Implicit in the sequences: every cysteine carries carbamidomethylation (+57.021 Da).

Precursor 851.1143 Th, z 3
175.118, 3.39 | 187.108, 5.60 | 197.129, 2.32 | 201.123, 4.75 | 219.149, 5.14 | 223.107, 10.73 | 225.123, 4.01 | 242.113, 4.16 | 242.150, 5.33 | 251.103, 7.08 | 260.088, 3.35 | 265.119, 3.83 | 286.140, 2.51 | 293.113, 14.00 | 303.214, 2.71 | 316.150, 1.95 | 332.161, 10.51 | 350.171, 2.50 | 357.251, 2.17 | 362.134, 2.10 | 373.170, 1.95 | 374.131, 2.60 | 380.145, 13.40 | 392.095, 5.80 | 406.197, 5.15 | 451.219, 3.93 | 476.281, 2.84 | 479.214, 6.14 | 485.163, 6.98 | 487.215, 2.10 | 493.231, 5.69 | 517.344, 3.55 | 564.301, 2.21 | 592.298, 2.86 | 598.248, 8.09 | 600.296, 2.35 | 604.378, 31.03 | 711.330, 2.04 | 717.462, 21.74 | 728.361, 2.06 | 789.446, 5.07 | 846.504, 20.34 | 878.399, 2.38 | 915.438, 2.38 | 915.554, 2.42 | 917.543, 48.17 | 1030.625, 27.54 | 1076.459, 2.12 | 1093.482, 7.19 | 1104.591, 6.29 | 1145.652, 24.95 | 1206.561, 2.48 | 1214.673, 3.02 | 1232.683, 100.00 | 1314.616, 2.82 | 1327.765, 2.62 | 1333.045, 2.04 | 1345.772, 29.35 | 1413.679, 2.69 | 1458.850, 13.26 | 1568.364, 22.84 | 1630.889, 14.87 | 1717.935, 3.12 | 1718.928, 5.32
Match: VSYELQNSGDLISDIAEISTIRK
Certainty: 99%
PTMs: none | Chemical formula: C110H183N29O40 | Monoisotopic mass: 2550.3177 Da | Explained intensity: 82% | Bonds covered: 17 of 22 | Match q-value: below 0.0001 | Measured neutral mass: 2550.321 Da | Order not fixed by the main ion series: V1-S2, Q6-N7, G9-D10, T20-I21, R22-K23
Annotated peaks:
187.108  b2
201.123  int. IS
223.107  int. SY-CO
242.150  int. LQ
251.103  int. SY
260.088  int. SGD
265.119  int. YE-CO
286.140  int. GDL
293.113  int. YE
303.214  y2
316.150  int. ISD
332.161  b3-H2O
350.171  b3
362.134  int. SYE-H2O
373.170  int. SGDL
374.131  int. NSGD
380.145  int. SYE
406.197  int. YEL
451.219  a4
479.214  b4
493.231  int. SYEL
517.344  y4
564.301  a5
592.298  b5
604.378  y5
717.462  y6
846.504  y7
917.543  y8
1030.625  y9
1076.459  b10-NH3
1093.482  b10
1145.652  y10
1206.561  b11
1214.673  y11-H2O
1232.683  y11
1327.765  y12-H2O
1345.772  y12
1458.850  y13
1630.889  y15
1717.935  y16
1718.928  y16 iso1

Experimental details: The biological material was derived from Schistosoma mansoni. Experimental condition: material: esophageal fragment; time: adult, 45 days after mouse infection. The proteins had been digested by trypsin.